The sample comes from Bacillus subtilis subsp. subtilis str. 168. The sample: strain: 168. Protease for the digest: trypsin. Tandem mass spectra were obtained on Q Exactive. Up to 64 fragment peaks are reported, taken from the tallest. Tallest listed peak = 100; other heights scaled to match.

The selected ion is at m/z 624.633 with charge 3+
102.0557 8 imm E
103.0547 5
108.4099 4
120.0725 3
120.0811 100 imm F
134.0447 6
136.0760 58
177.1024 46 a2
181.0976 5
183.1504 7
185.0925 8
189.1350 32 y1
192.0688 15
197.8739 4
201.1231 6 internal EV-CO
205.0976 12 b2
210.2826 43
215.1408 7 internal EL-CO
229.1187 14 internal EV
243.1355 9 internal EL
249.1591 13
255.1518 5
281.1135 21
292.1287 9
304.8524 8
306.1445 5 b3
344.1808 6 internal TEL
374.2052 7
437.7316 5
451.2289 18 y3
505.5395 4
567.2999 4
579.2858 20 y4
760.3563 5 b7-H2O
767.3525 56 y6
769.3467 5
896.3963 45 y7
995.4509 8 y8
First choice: GFTTELEVVEGMQFDR(me)
Estimated probability: 80%
Other candidates: GFTTELEVVEGMQFD(me)R, 10%